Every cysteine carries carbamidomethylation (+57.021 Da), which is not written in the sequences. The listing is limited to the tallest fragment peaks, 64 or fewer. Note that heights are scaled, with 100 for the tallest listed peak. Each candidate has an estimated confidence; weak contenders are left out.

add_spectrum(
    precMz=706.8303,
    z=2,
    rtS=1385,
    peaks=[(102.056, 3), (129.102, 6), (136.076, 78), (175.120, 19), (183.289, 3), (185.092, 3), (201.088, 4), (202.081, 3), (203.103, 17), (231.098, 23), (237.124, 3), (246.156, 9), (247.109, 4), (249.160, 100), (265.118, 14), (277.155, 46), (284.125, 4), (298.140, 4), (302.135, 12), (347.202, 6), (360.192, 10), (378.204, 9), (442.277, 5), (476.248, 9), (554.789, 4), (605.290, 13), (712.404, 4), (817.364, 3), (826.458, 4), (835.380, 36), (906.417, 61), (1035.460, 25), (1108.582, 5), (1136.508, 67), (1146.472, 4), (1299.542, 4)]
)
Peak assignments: 175.120 y1 +R; 246.156 y2 +A; 347.202 y3 +T; 476.248 y4 +E; 605.290 y5 +E; 835.380 y7 +ET; 906.417 y8 +A; 1035.460 y9 +E; 1136.508 y10 +T; 277.155 b2 +LY; 378.204 b3 +T; 817.364 y7-H2O; 360.192 b3-H2O; 249.160 a2; 201.088 internal EA; 203.103 internal TE-CO; 231.098 internal TE; 237.124 internal YT-CO; 247.109 internal YT-H2O; 265.118 internal YT; 284.125 internal TEA-H2O; 302.135 internal TEA; 102.056 Imm-E; 136.076 Imm-Y
Sequence: LYTEAETEETAR (confident)
PTMs: none
Monoisotopic mass: 1411.6467 Da
Error: -0.5 ppm
Intensity explained: 92%
Bonds covered: 9 of 11
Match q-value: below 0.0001
Precursor neutral mass: 1411.646 Da
Residues whose order the peaks leave open: L1-Y2, E6-T7

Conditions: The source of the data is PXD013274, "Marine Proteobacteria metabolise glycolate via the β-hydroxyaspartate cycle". Sample source (organism): Paracoccus denitrificans PD1222. Mid-exponential cells in minimal medium with succinate or glycolate; SDS lysis with heat and sonication, TCEP reduction, iodoacetamide alkylation, SP3 cleanup, trypsin digestion, C18 desalting; LC-MS/MS on Q Exactive. Conditions of this sample: strain: PD1222; material: cells; time: mid-exponential phase; extract: SDS lysate, tryptic peptides (SP3). Digested with trypsin. Mass spectrometer used: Q Exactive.